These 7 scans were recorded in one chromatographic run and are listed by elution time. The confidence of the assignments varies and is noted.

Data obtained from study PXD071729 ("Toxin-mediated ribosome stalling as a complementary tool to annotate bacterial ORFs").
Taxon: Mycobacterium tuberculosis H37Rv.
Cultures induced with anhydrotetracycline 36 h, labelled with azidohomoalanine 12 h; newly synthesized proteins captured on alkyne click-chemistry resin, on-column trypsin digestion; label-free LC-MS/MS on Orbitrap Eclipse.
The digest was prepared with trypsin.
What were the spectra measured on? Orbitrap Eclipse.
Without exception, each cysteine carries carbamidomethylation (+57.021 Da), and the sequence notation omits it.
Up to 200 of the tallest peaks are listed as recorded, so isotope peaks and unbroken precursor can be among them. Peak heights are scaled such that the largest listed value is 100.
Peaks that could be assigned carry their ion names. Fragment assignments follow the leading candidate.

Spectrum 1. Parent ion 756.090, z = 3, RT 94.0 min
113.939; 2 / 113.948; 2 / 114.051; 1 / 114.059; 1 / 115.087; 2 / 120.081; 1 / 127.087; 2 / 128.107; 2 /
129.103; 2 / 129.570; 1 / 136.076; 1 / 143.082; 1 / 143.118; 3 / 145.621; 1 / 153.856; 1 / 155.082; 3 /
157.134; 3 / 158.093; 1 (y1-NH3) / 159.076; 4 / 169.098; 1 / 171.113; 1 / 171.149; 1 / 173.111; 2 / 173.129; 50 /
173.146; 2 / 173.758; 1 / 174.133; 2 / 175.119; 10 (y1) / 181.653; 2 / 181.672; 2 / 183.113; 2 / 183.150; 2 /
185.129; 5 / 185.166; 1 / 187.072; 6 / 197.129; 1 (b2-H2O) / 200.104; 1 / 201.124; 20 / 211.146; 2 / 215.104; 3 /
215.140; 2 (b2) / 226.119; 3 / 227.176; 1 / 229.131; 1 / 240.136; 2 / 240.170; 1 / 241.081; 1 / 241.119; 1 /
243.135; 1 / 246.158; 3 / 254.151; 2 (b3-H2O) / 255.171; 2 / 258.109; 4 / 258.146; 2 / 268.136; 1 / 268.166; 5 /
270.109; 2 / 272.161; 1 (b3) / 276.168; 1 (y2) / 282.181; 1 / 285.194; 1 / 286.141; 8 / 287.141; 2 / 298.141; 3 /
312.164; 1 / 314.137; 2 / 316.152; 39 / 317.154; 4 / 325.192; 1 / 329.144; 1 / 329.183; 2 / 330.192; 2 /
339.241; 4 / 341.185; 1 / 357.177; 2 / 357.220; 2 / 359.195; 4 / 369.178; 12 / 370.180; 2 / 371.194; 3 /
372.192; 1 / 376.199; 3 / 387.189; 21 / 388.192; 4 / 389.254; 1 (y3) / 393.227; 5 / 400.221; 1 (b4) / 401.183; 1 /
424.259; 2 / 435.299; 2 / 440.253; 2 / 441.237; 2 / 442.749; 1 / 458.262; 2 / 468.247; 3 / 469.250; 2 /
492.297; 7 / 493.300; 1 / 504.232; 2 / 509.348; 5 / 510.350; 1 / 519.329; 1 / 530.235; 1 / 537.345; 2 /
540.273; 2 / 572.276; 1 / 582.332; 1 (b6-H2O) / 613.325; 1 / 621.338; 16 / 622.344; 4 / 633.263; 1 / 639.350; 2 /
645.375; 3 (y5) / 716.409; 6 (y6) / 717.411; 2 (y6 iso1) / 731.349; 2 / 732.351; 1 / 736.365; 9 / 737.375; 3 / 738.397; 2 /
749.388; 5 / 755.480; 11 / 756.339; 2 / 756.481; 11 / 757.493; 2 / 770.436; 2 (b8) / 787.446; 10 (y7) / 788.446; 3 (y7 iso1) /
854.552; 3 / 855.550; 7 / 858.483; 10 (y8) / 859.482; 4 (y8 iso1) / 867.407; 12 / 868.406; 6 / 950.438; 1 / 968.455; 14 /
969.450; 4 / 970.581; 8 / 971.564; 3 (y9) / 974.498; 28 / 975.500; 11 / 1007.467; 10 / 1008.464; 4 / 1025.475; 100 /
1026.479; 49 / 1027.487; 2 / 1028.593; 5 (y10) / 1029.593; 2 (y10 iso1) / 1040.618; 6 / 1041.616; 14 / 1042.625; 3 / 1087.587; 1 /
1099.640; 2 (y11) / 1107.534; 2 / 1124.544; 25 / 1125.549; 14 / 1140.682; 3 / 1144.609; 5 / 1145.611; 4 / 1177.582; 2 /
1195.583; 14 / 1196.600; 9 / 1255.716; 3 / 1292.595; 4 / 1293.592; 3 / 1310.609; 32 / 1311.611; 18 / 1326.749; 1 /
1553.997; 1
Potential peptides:
1) LTGQTVAVVGSGPAGLAAAQQLTR	high, 90%
Formula: C97H168N30O32; Monoisotopic mass: 2265.2441 Da; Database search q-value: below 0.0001; Observed mass: 2265.248 Da
Looks chimeric with: TVDAVGTMDEVFAR (2+, m/z 755.86): b2 at 201.124 | y2 at 246.158 | b3 at 316.152 | b4 at 387.189 | y3 at 393.227 | y4 at 492.297 | y5 at 621.338 | y6 at 736.365 | y7 at 867.407 | y8 at 968.455 | y9 at 1025.475 | y10 at 1124.544 | y11 at 1195.583 | y12 at 1310.609

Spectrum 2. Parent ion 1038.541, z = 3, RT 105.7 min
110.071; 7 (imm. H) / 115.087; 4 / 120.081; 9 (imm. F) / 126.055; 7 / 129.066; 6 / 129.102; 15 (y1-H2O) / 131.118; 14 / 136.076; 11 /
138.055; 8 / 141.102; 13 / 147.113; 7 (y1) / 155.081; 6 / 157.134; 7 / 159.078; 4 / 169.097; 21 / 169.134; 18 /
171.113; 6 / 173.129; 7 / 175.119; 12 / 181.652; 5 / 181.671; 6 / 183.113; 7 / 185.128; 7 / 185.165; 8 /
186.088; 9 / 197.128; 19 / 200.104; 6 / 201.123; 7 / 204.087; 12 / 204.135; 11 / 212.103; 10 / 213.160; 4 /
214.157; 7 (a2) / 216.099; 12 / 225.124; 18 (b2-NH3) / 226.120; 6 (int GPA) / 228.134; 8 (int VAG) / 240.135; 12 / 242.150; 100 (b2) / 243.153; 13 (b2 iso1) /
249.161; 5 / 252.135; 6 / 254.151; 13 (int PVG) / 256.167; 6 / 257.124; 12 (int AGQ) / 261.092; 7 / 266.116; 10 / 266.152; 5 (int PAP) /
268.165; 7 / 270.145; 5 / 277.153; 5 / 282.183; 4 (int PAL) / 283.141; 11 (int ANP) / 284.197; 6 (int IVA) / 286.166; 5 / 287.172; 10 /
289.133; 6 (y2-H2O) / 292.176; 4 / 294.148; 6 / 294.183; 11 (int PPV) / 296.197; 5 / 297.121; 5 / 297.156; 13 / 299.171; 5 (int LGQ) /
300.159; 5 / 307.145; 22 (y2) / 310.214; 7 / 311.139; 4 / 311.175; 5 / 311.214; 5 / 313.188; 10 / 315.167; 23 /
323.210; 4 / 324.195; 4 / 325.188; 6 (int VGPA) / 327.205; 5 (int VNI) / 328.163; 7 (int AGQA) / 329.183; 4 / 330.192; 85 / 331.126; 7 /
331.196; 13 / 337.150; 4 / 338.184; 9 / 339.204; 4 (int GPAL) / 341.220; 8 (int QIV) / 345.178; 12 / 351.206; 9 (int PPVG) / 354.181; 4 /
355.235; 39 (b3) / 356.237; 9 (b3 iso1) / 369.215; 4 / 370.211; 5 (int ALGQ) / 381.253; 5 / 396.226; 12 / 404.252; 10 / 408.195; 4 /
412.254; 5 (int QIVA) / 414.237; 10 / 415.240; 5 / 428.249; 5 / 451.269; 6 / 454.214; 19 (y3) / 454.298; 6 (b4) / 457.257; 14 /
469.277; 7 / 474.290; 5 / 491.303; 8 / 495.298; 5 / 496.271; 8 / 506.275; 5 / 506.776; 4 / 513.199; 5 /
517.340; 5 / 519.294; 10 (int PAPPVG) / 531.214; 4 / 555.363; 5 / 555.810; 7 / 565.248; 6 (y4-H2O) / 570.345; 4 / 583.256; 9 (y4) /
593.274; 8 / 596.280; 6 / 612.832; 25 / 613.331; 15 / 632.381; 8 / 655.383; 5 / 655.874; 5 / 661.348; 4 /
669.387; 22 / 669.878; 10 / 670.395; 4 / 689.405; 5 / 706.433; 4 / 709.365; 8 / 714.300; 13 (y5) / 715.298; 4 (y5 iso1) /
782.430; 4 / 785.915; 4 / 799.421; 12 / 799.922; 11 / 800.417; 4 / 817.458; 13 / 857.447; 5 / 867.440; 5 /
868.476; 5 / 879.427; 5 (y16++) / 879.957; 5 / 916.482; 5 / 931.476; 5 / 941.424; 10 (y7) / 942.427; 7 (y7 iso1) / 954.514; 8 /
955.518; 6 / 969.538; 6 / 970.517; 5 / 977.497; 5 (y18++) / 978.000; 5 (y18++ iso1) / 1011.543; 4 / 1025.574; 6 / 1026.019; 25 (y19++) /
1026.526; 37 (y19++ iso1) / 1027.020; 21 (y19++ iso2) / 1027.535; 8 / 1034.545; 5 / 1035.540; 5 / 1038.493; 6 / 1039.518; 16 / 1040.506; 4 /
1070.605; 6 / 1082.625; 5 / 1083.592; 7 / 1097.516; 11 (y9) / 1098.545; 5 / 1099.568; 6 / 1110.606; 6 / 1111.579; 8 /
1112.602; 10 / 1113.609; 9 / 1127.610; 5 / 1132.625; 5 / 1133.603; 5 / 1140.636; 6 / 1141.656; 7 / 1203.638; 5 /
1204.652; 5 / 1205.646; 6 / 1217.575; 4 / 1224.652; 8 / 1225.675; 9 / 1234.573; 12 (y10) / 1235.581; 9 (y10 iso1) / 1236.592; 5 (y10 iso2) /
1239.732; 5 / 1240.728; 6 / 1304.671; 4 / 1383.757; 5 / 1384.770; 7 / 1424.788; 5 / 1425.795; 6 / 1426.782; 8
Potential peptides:
1) LQIVAGQANPAPPVGPALGQHGVNIMEFCK	high, 90%
Formula: C138H221N39O39S2; Monoisotopic mass: 3112.5950 Da; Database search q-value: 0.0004; Observed mass: 3112.601 Da

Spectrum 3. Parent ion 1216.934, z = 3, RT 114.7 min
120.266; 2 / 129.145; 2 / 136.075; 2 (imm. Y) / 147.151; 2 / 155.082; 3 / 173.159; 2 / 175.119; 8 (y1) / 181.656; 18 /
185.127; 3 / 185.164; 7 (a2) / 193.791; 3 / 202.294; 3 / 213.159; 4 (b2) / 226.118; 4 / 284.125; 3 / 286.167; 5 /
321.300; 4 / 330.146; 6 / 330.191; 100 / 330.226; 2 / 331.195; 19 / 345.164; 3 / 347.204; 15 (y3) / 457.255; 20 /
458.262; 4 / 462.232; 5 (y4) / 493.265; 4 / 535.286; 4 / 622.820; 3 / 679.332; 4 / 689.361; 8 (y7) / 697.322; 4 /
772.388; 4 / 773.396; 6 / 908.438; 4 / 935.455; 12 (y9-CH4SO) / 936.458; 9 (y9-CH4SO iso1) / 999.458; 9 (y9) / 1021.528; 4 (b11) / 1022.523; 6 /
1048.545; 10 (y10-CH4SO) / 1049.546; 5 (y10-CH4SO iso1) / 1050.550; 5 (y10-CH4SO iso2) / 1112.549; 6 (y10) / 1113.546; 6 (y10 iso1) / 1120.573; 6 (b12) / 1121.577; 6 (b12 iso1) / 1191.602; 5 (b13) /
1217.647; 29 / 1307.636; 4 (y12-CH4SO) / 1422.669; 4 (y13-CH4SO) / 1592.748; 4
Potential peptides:
1) VIAETGAGQHGVATATACALLGLDCVIYM(ox)GGIDTAR	high, 90%
Formula: C154H254N44O52S3; Monoisotopic mass: 3647.7746 Da; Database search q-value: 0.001; Observed mass: 3647.780 Da

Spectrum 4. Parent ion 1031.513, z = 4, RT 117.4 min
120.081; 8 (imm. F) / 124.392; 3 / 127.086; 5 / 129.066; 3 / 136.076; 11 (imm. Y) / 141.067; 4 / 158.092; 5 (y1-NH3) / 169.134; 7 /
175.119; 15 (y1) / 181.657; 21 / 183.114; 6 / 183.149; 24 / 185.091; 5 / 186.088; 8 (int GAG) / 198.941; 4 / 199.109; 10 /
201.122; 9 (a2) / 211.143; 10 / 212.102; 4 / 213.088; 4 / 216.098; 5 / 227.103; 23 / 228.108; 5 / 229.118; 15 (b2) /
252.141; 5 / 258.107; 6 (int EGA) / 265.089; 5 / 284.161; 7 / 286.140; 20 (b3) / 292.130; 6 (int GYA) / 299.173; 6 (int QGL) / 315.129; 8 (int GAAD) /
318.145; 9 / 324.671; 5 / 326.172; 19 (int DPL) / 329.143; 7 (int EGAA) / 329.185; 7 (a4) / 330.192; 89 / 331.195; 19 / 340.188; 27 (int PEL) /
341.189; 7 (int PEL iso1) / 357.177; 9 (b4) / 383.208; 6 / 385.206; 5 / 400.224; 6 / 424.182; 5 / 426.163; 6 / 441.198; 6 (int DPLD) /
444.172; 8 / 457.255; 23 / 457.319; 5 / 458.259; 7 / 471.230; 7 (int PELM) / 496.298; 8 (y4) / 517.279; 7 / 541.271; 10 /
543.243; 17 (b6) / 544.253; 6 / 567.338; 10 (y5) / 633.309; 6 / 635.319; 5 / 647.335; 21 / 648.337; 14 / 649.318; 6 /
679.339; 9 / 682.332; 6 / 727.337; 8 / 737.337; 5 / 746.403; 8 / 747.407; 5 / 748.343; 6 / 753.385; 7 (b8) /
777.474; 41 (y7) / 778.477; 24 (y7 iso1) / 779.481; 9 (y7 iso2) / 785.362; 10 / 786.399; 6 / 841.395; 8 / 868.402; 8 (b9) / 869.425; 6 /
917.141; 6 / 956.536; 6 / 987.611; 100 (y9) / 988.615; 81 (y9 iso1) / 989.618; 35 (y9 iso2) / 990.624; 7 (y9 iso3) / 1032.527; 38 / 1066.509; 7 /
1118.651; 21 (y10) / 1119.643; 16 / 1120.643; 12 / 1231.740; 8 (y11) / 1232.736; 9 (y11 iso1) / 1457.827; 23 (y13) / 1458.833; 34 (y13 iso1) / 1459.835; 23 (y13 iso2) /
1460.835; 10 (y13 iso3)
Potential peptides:
1) VEGAADPLDSQGAGDQGLM(ox)FGYAINATPELMPLPIALAHR	high, 90%
Formula: C181H284N48O58S2; Monoisotopic mass: 4122.0191 Da; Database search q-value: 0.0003; Observed mass: 4122.023 Da

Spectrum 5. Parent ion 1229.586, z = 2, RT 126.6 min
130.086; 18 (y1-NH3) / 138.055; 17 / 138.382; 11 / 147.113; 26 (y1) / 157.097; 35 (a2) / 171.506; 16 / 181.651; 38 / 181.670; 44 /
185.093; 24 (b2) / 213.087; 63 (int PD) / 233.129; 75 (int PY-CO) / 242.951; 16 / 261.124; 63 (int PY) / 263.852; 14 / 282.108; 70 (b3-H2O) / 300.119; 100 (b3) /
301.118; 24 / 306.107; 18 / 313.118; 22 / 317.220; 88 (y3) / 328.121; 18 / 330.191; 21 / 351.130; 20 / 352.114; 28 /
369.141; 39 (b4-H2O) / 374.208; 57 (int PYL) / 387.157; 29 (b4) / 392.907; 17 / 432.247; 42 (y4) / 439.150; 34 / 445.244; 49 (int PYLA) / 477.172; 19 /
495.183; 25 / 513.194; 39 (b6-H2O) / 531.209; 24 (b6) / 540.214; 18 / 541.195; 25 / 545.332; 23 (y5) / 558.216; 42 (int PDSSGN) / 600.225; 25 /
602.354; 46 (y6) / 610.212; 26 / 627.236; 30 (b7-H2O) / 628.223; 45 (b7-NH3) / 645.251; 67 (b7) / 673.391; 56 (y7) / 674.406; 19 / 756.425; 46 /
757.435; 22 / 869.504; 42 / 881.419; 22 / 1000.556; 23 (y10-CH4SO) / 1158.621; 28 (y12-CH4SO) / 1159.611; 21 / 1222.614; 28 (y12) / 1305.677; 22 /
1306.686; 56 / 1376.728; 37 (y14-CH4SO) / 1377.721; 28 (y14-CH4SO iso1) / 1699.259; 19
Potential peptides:
1) SPDSSGNPYLAFSAM(ox)LMAGLDGIK	moderate, 65%
2) SPDSSGNPYLAFSAMLM(ox)AGLDGIK	very low, 35%
The doubt is over which residue is modified.
Observed mass: 2457.157 Da

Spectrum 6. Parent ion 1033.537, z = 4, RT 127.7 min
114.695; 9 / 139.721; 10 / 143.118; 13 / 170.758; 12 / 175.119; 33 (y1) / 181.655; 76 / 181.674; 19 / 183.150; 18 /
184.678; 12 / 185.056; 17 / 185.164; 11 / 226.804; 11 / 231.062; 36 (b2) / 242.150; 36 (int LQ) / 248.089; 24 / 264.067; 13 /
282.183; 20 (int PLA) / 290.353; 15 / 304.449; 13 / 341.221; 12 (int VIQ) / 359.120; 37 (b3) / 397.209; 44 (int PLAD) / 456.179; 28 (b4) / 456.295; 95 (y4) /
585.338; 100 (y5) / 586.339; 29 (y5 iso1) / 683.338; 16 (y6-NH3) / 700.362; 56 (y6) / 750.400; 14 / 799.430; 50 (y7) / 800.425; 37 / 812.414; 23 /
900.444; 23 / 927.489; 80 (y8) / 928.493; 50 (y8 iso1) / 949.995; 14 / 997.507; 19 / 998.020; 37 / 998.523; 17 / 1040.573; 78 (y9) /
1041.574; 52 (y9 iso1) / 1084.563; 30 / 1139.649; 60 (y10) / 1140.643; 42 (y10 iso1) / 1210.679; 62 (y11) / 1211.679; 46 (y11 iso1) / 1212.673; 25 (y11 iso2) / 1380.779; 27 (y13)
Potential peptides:
1) DDQPLADTANQVALAIRDETVDLQSAGIAVIQVDEPALR	high, 90%
Formula: C176H292N50O64; Monoisotopic mass: 4130.1131 Da; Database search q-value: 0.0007; Observed mass: 4130.119 Da

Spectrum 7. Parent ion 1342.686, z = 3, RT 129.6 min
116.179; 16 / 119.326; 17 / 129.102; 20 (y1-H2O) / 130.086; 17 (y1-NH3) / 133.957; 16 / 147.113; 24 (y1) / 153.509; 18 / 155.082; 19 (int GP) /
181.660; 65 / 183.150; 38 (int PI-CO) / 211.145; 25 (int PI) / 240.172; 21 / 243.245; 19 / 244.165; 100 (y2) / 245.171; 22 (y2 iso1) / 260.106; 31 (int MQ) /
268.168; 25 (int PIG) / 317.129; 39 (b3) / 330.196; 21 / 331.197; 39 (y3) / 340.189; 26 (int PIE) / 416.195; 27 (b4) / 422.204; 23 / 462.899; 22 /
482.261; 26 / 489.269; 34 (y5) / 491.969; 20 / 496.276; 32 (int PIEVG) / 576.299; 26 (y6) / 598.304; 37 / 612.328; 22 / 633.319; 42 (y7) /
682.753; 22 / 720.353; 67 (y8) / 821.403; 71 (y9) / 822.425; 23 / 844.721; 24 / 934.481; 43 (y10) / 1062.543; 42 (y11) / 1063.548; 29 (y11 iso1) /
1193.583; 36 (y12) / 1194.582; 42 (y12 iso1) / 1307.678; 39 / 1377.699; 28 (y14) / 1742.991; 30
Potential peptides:
1) GMQVLTVADLLASDPIGPIEVGEDDLALMQLTSGSTGSPK	high, 90%
Formula: C173H289N43O62S2; Monoisotopic mass: 4025.0225 Da; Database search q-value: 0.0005; Observed mass: 4025.036 Da